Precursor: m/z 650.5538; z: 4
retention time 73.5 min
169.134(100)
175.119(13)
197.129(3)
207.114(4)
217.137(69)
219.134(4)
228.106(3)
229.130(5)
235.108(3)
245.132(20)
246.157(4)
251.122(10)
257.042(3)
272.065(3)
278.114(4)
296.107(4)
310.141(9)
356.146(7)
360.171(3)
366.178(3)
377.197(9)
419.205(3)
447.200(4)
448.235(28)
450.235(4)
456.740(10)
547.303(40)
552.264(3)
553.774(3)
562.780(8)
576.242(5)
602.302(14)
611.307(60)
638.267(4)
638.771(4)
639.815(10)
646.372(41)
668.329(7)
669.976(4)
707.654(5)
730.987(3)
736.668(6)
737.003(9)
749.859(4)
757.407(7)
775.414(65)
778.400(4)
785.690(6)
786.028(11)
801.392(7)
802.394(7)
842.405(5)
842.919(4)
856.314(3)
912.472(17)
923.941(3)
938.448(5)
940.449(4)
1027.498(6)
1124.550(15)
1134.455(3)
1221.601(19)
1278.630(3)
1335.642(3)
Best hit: LMFSNC(+57.02)YK(+57.02)YNPPDHEVVAMAR - 75%
Peak identities:
a2: 217.137
y7: 775.414
y11^2+: 611.307
y6: 646.372
y5: 547.303
y4: 448.235
b2: 245.132
y11: 1221.601
y8: 912.472
y10: 1124.550
y11-18^2+: 602.302
y1: 175.119
y19^3+ 13C: 786.028
y8^2+: 456.740
y18^3+ 13C: 737.003
int. PPD: 310.141
y3: 377.197
y10^2+: 562.780
y7-18: 757.407
y12^2+: 668.329
y19^3+: 785.690
y18^3+: 736.668
y9: 1027.498
y17^3+: 707.654
int. PPDHE: 576.242
y2-17: 229.130
int. PPDH: 447.200
y2: 246.157
y13^2+: 749.859
int. FS-28: 207.114
int. YN: 278.114
int. HEV: 366.178
y12: 1335.642
y10-18^2+: 553.774
int. FS: 235.108
y15^2+: 923.941
y3-17: 360.171

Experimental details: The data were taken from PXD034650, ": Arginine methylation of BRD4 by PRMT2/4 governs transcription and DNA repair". organism=Homo sapiens. Recorded for this sample: strain: HEK293T; material: Myc-BRD4 immunoprecipitate gel band; genotype: overexpression of Myc-BRD4. Digestion protease: trypsin. Run on Orbitrap Fusion Lumos, fragmented with HCD.